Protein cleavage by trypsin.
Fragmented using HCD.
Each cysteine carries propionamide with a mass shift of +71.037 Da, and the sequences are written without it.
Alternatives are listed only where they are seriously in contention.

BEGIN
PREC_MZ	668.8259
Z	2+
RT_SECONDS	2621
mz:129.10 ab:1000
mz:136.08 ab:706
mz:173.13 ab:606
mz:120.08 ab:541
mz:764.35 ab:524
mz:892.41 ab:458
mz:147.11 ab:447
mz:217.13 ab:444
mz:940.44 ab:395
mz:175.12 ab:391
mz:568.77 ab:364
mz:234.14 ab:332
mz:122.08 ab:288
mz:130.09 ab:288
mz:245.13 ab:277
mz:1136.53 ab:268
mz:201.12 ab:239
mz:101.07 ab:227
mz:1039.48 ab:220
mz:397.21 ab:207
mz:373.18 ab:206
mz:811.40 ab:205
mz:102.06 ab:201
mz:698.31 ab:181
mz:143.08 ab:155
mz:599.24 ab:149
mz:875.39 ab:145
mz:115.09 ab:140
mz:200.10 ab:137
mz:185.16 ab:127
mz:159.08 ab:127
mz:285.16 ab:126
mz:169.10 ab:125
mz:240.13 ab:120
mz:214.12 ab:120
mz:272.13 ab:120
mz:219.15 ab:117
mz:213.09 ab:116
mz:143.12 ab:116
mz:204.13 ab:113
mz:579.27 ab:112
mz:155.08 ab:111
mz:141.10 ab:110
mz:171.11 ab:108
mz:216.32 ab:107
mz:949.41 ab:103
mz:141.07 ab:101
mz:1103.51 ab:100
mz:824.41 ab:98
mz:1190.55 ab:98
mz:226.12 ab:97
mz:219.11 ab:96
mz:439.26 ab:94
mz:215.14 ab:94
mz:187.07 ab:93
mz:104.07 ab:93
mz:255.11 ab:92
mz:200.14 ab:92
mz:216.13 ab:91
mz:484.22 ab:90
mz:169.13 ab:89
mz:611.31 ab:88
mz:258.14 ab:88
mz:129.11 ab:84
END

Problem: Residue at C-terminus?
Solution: Lysine, symbol K.

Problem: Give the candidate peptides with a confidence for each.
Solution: DRPDDVLEYSK
Confidence: almost certain, 99%
Close rivals: none

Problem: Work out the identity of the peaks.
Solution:
  102.06 E immonium
  129.10 y1-H2O
  129.11 R immonium
  130.09 y1-NH3
  136.08 Y immonium
  147.11 y1
  216.13 y2-H2O
  234.14 y2
  255.11 b2-NH3
  272.13 b2
  397.21 y3
  484.22 b4
  599.24 b5
  611.31 y10^2+
  698.31 b6
  811.40 b7
  940.44 b8
  1103.51 b9
  1190.55 b10

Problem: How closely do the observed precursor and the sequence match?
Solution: Theory gives m/z 668.8226; the error is then +4.9 ppm.

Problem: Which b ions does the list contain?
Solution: b2, b4, b5, b6, b7, b8, b9 and b10.